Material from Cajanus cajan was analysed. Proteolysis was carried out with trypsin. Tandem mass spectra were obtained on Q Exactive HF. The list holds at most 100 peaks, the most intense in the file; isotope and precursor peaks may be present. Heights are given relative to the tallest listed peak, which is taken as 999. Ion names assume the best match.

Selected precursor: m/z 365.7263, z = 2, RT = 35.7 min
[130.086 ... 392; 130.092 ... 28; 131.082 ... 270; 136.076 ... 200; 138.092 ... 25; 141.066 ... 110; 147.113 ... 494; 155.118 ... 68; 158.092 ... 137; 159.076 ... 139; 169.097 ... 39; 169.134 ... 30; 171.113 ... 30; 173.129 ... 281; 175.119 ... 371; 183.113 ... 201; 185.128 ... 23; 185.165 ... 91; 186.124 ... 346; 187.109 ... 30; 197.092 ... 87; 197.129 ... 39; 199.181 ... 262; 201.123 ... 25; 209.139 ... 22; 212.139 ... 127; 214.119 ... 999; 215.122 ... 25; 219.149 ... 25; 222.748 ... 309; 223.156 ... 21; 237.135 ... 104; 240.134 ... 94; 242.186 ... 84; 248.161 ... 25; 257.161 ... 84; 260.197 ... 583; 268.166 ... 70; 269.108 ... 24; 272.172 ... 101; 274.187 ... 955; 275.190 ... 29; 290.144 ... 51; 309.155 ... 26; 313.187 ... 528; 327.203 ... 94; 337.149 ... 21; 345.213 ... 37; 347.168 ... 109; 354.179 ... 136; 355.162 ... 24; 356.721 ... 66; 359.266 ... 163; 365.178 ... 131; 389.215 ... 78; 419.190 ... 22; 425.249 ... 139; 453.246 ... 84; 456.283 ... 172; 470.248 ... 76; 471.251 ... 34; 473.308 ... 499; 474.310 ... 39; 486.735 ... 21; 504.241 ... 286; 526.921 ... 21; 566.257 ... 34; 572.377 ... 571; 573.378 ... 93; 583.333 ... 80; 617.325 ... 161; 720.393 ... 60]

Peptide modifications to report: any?
No, there is none to report.

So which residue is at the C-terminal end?
K, that is, lysine.

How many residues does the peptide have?
Residues: 7.

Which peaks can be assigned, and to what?
147.11 -> y1 +K, 260.20 -> y2 +L, 359.27 -> y3 +V, 473.31 -> y4 +N, 572.38 -> y5 +V, 159.08 -> b2 +GT, 130.09 -> y1-NH3, 242.19 -> y2-H2O, 456.28 -> y4-NH3, 141.07 -> b2-H2O, 240.13 -> b3-H2O, 354.18 -> b4-H2O, 355.16 -> b4-NH3, 453.25 -> b5-H2O, 131.08 -> a2, 356.72 -> precursor-H2O(2+), 313.19 -> internal VNV, 327.20 -> internal NVL, 474.31 -> y4+i, 573.38 -> y5+i

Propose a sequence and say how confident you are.
GTVNVLK
Confidence: very high
Next best: none found

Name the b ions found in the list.
b2.